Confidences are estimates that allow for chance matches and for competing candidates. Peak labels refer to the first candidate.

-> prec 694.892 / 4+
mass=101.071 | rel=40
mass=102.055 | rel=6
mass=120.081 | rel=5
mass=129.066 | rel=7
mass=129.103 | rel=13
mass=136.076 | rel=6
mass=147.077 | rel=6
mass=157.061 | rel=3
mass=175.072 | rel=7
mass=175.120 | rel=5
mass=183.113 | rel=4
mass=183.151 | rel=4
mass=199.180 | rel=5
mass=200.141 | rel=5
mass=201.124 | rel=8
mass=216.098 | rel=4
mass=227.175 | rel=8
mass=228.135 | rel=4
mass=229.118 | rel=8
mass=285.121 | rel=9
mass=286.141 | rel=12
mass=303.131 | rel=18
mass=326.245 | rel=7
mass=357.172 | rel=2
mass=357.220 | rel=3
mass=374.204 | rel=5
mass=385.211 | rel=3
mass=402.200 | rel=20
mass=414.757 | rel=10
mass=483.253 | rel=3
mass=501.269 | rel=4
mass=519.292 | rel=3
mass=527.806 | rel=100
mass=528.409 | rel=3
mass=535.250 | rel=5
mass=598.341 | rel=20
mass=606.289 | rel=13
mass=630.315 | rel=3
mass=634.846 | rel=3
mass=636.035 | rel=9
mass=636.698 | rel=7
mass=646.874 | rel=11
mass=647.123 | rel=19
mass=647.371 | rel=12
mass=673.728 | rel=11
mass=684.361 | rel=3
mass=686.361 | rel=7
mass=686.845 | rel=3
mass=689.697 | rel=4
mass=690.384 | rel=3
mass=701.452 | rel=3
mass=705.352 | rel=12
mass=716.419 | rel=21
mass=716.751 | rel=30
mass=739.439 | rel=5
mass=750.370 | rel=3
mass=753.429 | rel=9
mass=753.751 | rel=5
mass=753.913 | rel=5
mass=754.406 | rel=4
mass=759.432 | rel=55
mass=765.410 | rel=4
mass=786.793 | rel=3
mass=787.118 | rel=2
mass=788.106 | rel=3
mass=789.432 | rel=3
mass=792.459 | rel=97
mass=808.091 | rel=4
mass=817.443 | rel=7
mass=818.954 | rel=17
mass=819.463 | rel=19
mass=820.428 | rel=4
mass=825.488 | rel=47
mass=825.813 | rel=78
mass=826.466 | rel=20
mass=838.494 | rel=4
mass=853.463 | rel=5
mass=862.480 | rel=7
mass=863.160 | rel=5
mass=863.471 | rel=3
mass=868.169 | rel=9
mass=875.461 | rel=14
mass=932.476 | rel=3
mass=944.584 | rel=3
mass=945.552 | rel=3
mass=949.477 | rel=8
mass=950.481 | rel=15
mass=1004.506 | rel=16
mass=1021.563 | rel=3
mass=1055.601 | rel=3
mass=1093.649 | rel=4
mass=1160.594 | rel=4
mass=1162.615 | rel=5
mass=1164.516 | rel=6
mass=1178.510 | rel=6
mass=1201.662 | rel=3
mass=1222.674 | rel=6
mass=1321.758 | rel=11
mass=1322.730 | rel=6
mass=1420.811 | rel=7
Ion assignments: 527.806 y9++; 792.459 y21+++; 759.432 y20+++; 101.071 immonium Q; 716.751 y19+++ isotope; 716.419 y19+++; 598.341 y16+++; 402.200 b4; 819.463 y15++ isotope; 303.131 b3; 818.954 y15++; 673.728 y18+++; 414.757 y7++; 636.035 y17+++; 868.169 y23+++; 285.121 b3-H2O; 229.118 VE internal; 201.124 LS internal; 227.175 II internal; 1420.811 y13-H2O; 175.072 b2; 147.077 a2; 102.055 immonium E; 175.120 y1; 199.180 II-CO internal; 853.463 b16-NH3++; 374.204 a4; 200.141 QV-CO internal; 216.098 SQ internal; 501.269 b5; 183.113 LS-H2O internal; 228.135 QV internal; 157.061 b2-H2O; 630.315 b6; 690.384 p-H2O++++; 385.211 GLVD internal; 519.292 y9-NH3++; 483.253 b5-H2O
Best candidate: SSQVVEQIIRPTGLVDPELSVRPTR (confident)
Chemical formula: C120H206N36O39; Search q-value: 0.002; From protein: UvrABC system protein B (uvrB, A0A1M6C369); Position in protein: 407-431; Precursor neutral mass: 2775.539 Da; Order not shown by the fragments: P11-D16, P17-E18, L19-T24

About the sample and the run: Taxon: Desulfofundulus sp. TPOSR. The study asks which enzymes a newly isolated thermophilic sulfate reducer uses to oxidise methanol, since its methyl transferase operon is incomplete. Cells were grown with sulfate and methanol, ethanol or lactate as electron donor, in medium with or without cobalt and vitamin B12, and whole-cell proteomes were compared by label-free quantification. Experimental condition: strain: TPOSR (DSM 110707); genome: GCF_011393055.1; material: cells; treatment: lactate (20 mM) as electron donor; time: mid-exponential phase. Enzyme used for proteolysis: trypsin. Data were collected with HCD fragmentation on Orbitrap Exploris 480.